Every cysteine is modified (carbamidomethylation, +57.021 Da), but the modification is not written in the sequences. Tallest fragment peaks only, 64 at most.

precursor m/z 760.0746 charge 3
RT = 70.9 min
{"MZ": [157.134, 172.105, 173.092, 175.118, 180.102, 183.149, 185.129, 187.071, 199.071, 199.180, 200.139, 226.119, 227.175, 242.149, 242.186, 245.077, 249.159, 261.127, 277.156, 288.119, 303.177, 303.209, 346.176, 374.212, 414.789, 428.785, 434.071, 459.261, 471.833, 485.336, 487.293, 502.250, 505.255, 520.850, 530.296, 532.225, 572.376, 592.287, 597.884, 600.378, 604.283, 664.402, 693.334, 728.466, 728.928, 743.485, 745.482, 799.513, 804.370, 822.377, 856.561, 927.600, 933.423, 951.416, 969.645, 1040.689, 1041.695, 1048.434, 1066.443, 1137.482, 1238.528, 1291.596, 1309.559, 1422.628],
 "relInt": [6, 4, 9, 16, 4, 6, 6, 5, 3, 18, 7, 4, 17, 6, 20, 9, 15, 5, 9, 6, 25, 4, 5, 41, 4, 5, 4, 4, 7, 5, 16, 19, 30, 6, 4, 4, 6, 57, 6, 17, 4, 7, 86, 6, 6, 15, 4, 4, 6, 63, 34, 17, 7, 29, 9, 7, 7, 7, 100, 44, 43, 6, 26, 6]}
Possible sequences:
1. LKKPLYILATADEETSMAGAR: very strong, 99%
Chemical formula: C100H168N26O32S
Calculated monoisotopic mass: 2277.2039 Da
Mass error: -0.8 ppm
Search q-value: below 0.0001
Source protein: Acetylornithine deacetylase (argE, Q8X742)
Residues: 132-152
Fragment ions: internal LA-CO at 157.134, internal AT at 173.092, y1 at 175.118, internal LA at 185.129, internal AD at 187.071, internal IL-CO at 199.180, internal IL at 227.175, b2 at 242.186, internal DE at 245.077, internal LY-CO at 249.159, internal LY at 277.156, internal TAD at 288.119, y3 at 303.177, y4 at 374.212, b7++ at 428.785, b8++ at 485.336, internal PLYI at 487.293, y5 at 505.255, b9++ at 520.850, y6 at 592.287, b11-H2O++ at 597.884, internal PLYIL at 600.378, b12++ at 664.402, y7 at 693.334, b13++ at 728.928, b6 at 743.485, y8-H2O at 804.370, y8 at 822.377, b7 at 856.561, y9-H2O at 933.423, y9 at 951.416, b8 at 969.645, b9 at 1040.689, b9 isotope at 1041.695, y10-H2O at 1048.434, y10 at 1066.443, y11 at 1137.482, y12 at 1238.528, y13 at 1309.559, y14 at 1422.628

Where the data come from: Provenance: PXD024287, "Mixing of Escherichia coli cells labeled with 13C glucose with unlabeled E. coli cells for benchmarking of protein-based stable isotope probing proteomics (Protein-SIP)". The origin of the sample is Escherichia coli. Benchmark for protein-based stable isotope probing (Protein-SIP) algorithms. Escherichia coli was grown to near-complete labeling on M9 glucose in which 1% or 10% of the glucose was single-carbon (13C2) or fully labeled (13C1-6) 13C glucose, in triplicate cultures. Labeled cells were then mixed with unlabeled cells at fixed ratios (50% to 99% unlabeled) to test quantification of partial labeling. Digested with trypsin. The spectra come from Q Exactive Plus, and fragmentation was by HCD.